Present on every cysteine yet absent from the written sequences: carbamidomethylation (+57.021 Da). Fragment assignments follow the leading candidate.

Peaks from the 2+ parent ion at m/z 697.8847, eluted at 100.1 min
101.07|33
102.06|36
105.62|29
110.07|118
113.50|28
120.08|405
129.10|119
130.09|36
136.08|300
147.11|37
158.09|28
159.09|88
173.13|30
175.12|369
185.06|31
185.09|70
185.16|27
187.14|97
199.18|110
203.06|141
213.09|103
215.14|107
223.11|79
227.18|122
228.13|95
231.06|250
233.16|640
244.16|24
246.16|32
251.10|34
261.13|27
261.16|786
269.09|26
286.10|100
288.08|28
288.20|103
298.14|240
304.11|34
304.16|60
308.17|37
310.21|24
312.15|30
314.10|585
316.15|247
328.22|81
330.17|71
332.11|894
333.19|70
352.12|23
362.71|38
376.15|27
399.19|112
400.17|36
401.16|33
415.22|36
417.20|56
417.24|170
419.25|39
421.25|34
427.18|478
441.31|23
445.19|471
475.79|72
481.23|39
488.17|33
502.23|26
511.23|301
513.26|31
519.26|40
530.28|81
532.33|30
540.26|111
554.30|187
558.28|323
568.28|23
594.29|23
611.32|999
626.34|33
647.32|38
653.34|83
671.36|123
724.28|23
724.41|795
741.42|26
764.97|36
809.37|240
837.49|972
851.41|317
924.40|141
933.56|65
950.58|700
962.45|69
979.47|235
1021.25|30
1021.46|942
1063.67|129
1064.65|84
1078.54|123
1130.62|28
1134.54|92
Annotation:
y1 +R	175.12
y2 +E	304.16
y3 +L	417.24
y4 +H	554.30
y5 +G	611.32
y6 +I	724.41
y6++	362.71
y7 +L	837.49
y7++	419.25
y8 +L	950.58
y8++	475.79
y9++ +L	532.33
b2 +DD	231.06
b3 +T	332.11
b4 +L	445.19
b5 +L	558.28
b6 +L	671.36
y1-NH3	158.09
y5-NH3	594.29
y8-NH3	933.56
b3-H2O	314.10
b4-H2O	427.18
b5-H2O	540.26
b6-H2O	653.34
a2	203.06
a3	304.11
a4	417.20
a5	530.28
int. TL-CO	187.14
int. LL-CO	199.18
int. TL	215.14
int. LL	227.18
int. IGH	308.17
int. TLL-H2O	310.21
int. DTL-H2O	312.15
int. TLL	328.22
int. DTL	330.17
int. TLLL	441.31
immonium E	102.06
immonium H	110.07
Assignment: DDTLLLIGHLER (99%)
Mods: none
Formula: C61H103N17O20
Monoisotopic mass: 1393.7565 Da
Precursor error: -1.2 ppm
Intensity explained: 55%
From protein: MKIAA0225 protein (Nup205, Q6ZQG1)
Observed mass: 1393.755 Da
Apparently also in the isolation window: FLIPDYNDEIR [z=2] - b2 261.16, y2 288.20, y6 809.37, y7 924.40, y8 1021.46, y9 1134.54

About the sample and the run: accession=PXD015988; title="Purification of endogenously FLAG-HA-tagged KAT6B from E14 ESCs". Sample species: Mus musculus. Conditions of this sample: strain: E14 embryonic stem cells; material: nuclear extract; genotype: endogenous N-terminal FLAG-HA-tagged Kat6b; treatment: FLAG affinity purification, bait KAT6B; extract: anti-FLAG pull-down eluate, in-gel trypsin digest. Protein digestion was performed with trypsin. Acquired on Orbitrap Fusion Lumos with HCD.